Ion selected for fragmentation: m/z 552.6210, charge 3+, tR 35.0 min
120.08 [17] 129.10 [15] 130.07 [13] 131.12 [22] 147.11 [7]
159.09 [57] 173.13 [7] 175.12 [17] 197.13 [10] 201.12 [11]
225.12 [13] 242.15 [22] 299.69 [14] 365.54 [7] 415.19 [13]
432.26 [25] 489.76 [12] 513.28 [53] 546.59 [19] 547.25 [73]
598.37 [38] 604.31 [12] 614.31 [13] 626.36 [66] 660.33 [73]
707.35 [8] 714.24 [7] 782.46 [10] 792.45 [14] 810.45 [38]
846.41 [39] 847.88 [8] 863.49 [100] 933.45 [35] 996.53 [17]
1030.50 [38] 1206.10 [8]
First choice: IRDQLPSWIDQER
Estimated confidence: 0.99
PTMs: none; Chemical formula: C72H114N22O23; Theoretical neutral mass: 1654.8427 Da; Explained intensity: 65%; Bond coverage: 7 of 12; Organism: Homo sapiens; Measured neutral mass: 1654.841 Da; Residues whose order the peaks leave open: I1-Q4, D10-E12
Fragment assignments: 175.12 y(1) +R; 547.25 y(4) +DQE; 660.33 y(5) +I; 846.41 y(6) +W; 933.45 y(7) +S; 1030.50 y(8) +P; 513.28 b(4); 626.36 b(5) +L; 810.45 b(7) +PS; 996.53 b(8) +W; 415.19 y(3)-NH3; 792.45 b(7)-H2O; 489.76 b(8)-H2O^2; 604.31 b(10)-NH3^2; 598.37 a(5); 242.15 internal QL; 159.09 immonium W

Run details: Material from Homo sapiens was analysed. The sample was digested using trypsin. Fragmentation mode: HCD.